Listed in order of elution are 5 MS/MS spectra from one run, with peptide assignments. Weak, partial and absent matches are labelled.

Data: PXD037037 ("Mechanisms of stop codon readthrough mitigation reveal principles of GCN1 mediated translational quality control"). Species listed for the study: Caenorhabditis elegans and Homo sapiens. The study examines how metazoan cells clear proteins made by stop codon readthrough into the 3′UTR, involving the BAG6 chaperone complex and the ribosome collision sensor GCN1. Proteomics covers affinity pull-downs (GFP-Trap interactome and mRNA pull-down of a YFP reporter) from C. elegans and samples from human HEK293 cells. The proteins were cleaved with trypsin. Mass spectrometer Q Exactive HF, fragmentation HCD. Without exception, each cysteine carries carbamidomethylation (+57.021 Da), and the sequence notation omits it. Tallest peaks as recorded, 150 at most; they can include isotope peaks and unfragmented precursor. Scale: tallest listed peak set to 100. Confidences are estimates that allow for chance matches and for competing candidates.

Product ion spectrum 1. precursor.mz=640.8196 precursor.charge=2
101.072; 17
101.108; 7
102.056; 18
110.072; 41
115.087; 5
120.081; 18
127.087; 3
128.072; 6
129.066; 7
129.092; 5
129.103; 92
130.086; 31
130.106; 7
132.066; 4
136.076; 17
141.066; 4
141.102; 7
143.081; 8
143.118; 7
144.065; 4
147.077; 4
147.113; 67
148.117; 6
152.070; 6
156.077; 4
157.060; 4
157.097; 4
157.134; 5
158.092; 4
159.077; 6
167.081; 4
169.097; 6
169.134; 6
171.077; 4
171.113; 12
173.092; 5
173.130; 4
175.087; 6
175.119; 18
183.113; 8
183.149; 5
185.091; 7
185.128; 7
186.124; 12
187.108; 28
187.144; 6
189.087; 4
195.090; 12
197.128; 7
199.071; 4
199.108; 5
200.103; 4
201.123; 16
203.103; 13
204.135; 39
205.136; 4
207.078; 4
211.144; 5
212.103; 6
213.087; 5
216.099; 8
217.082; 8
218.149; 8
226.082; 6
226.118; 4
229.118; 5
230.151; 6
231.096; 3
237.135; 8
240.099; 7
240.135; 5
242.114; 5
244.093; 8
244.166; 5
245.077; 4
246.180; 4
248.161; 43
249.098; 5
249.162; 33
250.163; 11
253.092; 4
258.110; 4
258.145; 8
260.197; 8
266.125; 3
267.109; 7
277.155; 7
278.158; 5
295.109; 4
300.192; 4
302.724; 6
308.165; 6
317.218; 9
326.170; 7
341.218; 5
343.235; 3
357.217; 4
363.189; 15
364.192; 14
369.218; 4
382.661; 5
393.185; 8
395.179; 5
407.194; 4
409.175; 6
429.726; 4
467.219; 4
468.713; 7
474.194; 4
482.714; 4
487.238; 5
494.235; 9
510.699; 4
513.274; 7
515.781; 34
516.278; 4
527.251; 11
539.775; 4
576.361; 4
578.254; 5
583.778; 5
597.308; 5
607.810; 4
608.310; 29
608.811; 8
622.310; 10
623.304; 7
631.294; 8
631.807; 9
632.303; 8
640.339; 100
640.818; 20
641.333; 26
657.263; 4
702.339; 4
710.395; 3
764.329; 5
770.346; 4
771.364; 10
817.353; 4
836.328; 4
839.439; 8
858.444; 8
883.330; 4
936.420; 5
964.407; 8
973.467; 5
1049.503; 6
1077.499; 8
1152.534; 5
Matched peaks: none
Suggested sequence: none found

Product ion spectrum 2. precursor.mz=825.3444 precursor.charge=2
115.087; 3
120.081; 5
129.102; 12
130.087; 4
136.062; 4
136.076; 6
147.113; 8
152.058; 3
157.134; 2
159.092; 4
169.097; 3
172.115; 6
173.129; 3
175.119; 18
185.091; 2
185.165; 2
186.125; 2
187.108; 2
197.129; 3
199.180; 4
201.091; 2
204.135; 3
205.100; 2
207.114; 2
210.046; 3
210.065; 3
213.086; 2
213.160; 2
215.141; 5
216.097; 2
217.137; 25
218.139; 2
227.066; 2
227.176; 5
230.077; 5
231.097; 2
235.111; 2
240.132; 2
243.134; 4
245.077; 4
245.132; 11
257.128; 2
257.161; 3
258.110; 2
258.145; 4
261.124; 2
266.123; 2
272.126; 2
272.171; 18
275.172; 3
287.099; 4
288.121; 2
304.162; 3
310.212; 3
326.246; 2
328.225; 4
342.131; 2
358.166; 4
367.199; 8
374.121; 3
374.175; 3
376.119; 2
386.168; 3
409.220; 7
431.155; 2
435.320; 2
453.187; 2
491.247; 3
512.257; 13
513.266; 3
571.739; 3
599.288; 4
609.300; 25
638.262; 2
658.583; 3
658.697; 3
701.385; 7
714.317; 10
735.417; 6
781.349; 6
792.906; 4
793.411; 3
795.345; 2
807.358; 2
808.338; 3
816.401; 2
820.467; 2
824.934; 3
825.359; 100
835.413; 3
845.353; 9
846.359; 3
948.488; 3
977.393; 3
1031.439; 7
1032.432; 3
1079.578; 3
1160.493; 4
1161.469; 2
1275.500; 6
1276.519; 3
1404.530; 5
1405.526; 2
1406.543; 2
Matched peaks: a2 (217.137), y1 (175.119), y4 (512.257), b2 (245.132), y6 (714.317), y7 (845.353), y8 (1031.439), y10 (1275.500), immonium W (159.092), y9 (1160.493), y2 (304.162), b3 (374.175), y9-18(2+) (571.739), int EDE (374.121), y7 isotope (846.359), int DEW (431.155), y10(2+) (638.262), a2 isotope (218.139)
Suggested sequence: MLEDEWMSDHAER picked at isotope +1 (high)

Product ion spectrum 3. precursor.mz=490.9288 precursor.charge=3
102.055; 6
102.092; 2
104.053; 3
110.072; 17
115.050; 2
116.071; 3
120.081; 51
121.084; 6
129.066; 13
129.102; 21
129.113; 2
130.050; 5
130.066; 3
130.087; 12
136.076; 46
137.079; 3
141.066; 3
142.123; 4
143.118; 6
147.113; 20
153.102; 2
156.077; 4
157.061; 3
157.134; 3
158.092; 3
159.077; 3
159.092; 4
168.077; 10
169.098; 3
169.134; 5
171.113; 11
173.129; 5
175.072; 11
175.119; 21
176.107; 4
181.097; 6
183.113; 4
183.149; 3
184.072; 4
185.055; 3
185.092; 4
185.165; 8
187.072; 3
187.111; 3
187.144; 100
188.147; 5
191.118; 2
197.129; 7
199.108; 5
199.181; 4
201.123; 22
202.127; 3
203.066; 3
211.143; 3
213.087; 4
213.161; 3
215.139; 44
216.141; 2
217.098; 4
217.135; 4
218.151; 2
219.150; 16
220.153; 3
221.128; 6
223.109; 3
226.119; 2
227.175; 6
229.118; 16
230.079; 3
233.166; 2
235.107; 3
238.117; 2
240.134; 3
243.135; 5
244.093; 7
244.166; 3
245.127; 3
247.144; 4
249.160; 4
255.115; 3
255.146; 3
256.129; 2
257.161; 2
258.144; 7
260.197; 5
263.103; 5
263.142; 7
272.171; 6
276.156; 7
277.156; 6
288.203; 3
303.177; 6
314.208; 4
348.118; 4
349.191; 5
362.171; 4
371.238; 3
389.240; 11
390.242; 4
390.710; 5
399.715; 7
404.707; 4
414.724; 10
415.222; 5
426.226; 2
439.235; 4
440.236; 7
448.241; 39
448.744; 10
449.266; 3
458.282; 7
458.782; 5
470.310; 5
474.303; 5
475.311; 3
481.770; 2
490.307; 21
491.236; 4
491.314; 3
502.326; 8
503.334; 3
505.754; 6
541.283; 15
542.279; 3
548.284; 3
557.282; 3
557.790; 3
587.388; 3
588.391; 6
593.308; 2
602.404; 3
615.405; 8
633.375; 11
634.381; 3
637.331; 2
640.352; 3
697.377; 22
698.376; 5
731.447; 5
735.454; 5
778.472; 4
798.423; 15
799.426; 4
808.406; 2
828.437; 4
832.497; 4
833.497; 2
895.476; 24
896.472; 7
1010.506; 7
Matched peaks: a2 (187.144), immonium F (120.081), b2 (215.139), y8(2+) (448.241), y8 (895.476), y6 (697.377), int VT (201.123), y1 (175.119), immonium H (110.072), int VF-28 (219.150), y4 (541.283), y7 (798.423), int PT-28 (171.113), y8(2+) isotope (448.744), int LV-28 (185.165), int TGV (258.144), y7(2+) (399.715), b2-18 (197.129), y8 isotope (896.472), y3 (440.236), y9 (1010.506), int PT-18 (181.097), y9(2+) (505.754), y2 (303.177), immonium F isotope (121.084), y6 isotope (698.376), int PT (199.108), int VT-28 (173.129), int FD (263.103), a2 isotope (188.147), y6(2+) (349.191), y7-18(2+) (390.710), int VF (247.144), int VFD (362.171), int DP-28 (185.092), y8-18(2+) (439.235), b3 (314.208), y7 isotope (799.426), int VT-18 (183.113), int DP (213.087), int LV (213.161), y5 (640.352), int FD-28 (235.107), y1-17 (158.092), int TG (159.077), int VT isotope (202.127), int TGV-18 (240.134), int TG-18 (141.066), int VF-28 isotope (220.153), b2 isotope (216.141), int PTGVTH (593.308), int PTG (256.129), int PTG-18 (238.117), immonium R (129.113)
Suggested sequence: TLVFDPTGVTHQR (high)

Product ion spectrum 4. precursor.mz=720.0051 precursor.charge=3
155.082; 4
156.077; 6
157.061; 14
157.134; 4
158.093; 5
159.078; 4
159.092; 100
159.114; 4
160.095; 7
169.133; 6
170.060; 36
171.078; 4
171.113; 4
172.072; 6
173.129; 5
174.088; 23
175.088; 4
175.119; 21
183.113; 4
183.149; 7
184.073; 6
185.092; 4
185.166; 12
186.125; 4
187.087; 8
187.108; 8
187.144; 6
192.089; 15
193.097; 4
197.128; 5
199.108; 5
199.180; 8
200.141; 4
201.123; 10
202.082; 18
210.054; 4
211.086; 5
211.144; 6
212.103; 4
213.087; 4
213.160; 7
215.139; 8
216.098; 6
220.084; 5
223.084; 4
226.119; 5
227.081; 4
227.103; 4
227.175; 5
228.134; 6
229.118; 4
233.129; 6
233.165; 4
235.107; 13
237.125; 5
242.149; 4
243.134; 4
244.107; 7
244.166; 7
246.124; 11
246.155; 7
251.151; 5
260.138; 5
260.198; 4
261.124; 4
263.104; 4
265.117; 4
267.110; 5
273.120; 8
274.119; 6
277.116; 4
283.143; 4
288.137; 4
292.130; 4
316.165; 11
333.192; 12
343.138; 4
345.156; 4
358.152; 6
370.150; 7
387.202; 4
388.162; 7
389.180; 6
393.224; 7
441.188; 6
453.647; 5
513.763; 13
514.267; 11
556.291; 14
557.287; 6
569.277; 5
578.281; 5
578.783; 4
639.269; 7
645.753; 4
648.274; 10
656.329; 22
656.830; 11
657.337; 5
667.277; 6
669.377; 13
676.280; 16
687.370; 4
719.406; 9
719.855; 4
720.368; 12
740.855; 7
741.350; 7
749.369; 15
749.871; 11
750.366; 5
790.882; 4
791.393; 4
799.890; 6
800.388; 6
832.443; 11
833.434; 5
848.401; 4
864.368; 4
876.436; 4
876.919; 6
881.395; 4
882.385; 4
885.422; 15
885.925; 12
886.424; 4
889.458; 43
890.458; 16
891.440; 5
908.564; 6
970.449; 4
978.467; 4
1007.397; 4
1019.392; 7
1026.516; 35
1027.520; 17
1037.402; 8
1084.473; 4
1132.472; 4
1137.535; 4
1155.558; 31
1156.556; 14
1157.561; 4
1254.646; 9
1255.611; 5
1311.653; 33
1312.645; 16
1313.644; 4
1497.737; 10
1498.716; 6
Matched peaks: immonium W (159.092), y7 (889.458), y8 (1026.516), y11 (1311.653), y9 (1155.558), a2 (174.088), y11(2+) (656.329), y1 (175.119), b2 (202.082), y8 isotope (1027.520), y7 isotope (890.458), y15(2+) (885.422), y12(2+) (749.369), y4 (556.291), y9 isotope (1156.556), y8(2+) (513.763), y5 (669.377), y15(2+) isotope (885.925), y12(2+) isotope (749.871), y11(2+) isotope (656.830), y6 (832.443), y8(2+) isotope (514.267), int SW-28 (246.124), int VE-28 (201.123), y12 (1497.737), y10 (1254.646), int GNT (273.120), y3 (393.224), b3-18 (370.150), y2 (246.155), int WG (244.107), b3 (388.162), immonium W isotope (160.095), y12-17(2+) (740.855), int SW (274.119), int GN (172.072), y13(2+) (799.890), int NT (216.098), y15-17(2+) (876.919), int WGN (358.152), b2-18 (184.073), y13(2+) isotope (800.388), int TW-28 (260.138), y9(2+) (578.281), y9-18(2+) (569.277), y11(2+) 2nd isotope (657.337), y1-17 (158.093), int EH (267.110), y16(2+) (978.467), y9(2+) isotope (578.783), y14-17(2+) (848.401), int TW (288.137), y9 2nd isotope (1157.561), int VE (229.118), y13-18(2+) (790.882), y15(2+) 2nd isotope (886.424), y9-18 (1137.535), int TWG (345.156)
Suggested sequence: NSWGNTWGVEHGYIYFAR picked at isotope +1 (high)

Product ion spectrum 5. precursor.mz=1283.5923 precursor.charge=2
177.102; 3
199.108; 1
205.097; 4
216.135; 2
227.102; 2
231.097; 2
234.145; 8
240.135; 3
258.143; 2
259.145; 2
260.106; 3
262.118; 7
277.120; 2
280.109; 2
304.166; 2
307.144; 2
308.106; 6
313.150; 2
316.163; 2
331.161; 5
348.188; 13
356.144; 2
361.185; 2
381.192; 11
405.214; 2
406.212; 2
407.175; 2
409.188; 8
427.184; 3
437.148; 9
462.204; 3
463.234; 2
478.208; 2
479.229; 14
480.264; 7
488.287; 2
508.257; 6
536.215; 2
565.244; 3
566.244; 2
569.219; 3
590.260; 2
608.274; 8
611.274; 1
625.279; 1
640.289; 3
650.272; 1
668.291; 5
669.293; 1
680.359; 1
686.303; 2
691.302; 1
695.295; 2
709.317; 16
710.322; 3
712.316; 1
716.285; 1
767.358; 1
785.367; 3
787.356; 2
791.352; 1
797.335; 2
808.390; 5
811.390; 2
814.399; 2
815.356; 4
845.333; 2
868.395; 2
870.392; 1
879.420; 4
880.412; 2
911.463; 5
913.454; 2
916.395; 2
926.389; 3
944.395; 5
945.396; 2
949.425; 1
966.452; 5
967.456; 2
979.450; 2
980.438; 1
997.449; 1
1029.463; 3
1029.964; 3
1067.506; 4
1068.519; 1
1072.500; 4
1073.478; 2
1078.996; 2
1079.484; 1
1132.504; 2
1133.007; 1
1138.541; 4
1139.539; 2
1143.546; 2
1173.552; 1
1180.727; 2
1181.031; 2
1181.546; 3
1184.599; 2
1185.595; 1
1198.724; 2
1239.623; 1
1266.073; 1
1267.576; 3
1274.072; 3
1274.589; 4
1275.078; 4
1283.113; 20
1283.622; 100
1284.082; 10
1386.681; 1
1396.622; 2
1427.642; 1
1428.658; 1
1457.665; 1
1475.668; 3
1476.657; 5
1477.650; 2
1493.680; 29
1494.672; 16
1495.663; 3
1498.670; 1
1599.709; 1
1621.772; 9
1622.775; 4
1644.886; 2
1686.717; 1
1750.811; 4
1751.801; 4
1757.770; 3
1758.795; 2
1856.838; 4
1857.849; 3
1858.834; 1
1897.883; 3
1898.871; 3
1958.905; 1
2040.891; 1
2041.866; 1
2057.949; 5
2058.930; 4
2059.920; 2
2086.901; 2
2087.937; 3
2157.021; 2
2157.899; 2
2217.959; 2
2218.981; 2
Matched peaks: y14 (1493.680), y6 (709.317), y14 isotope (1494.672), y4 (479.229), y3 (348.188), a4 (381.192), y15 (1621.772), int CFE (437.148), y2 (234.145), b4 (409.188), y5 (608.274), b3 (262.118), b5 (508.257), int CF (308.106), y7 (808.390), b6 (668.291), y18 (2057.949), y9 (966.452), y14-17 (1476.657), y3-17 (331.161), b8 (944.395), p-17(2+) (1274.589), y15 isotope (1622.775), y11 (1138.541), b9 (1072.500), y16 (1750.811), y8 (879.420), b2 (205.097), b17 (1856.838), b7 (815.356), y16 isotope (1751.801), y10 (1067.506), y18(2+) (1029.463), y14-18 (1475.668), b16 (1757.770), y17 isotope (1898.871), int EK-18 (240.135), y14 2nd isotope (1495.663), int VC (260.106), b17 isotope (1857.849), y18(2+) isotope (1029.964), y17 (1897.883), y6 isotope (710.322), int CFEK (565.244), int PEEA (427.184), a6 (640.289), a2 (177.102), p-18(2+) (1274.072), b8-18 (926.389), y4-17 (462.204), y12 (1267.576), int GFV (304.166), b7-18 (797.335), int CF-28 (280.109), int PE (227.102), int FVC (407.175), int EK (258.143), y14-17 isotope (1477.650), y2-18 (216.135), b20 isotope (2218.981), int TE (231.097), a7 (787.356), int VCFE (536.215), y15(2+) (811.390), b18(2+) (979.450), int CFEK isotope (566.244), b20 (2217.959), y21(2+) (1181.031), int PEE (356.144), y9 isotope (967.456), y19(2+) (1078.996), y19 (2157.021), y5-18 (590.260), y11 isotope (1139.539), y13 (1396.622), int FEK (405.214), int FE (277.120), b8 isotope (945.396), y10 isotope (1068.519), y18-17 (2040.891), b6 isotope (669.293), b16-18(2+) (870.392), b12 (1427.642), b6-18 (650.272), y9-17 (949.425), y6-18 (691.302), b15 (1686.717), y12-18(2+) (625.279), int PE-28 (199.108), b14 (1599.709), b13 (1498.670), y7-17 (791.352)
Suggested sequence: GFGFVCFEKPEEATSAVTEMNSK picked at isotope +1 (high)